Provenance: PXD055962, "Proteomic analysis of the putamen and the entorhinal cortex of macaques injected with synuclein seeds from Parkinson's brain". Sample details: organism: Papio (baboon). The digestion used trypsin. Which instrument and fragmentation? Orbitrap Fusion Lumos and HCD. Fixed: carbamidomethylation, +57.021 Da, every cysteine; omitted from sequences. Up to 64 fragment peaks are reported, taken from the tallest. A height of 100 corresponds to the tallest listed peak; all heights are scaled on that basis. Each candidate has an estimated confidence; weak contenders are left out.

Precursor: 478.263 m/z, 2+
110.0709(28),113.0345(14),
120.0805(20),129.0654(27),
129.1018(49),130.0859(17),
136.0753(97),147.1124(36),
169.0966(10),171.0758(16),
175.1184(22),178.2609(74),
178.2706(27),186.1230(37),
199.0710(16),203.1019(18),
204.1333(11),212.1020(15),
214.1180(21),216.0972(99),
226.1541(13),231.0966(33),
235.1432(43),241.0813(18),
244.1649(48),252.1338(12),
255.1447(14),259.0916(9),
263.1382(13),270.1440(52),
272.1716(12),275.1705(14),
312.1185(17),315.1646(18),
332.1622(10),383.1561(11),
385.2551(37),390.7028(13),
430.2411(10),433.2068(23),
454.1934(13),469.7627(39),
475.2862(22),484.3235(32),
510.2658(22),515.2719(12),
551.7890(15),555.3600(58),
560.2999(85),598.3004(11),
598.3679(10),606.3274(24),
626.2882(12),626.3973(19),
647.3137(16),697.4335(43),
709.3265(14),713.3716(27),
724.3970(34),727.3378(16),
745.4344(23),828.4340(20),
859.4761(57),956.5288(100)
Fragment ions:
175.1184 y1 +R
272.1716 y2 +P
385.2551 y3 +L
484.3235 y4 +V
555.3600 y5 +A
626.3973 y6 +A
697.4335 y7 +A
259.0916 b2 +EE
255.1447 y2-NH3
241.0813 b2-H2O
312.1185 b3-H2O
383.1561 b4-H2O
454.1934 b5-H2O
231.0966 a2
Possible identities:
1) EEAAAVLPR [very strong]
Elemental formula: C41H70N12O14; Monoisotopic mass: 954.5134 Da; Bond coverage: 7 of 8; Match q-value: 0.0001; From protein: Protein tyrosine phosphatase receptor type N (PTPRN, A0A096MX75); Precursor neutral mass: 954.511 Da; Stretches of unproven order: none
Likely co-fragmented peptide: TNVYPNFRPTPK/3 at m/z 478.59, with y1 147.1124, b2 216.0972, y2 244.1649, b3 315.1646, y5 598.3679, y6 745.4344, y7 859.4761, y8 956.5288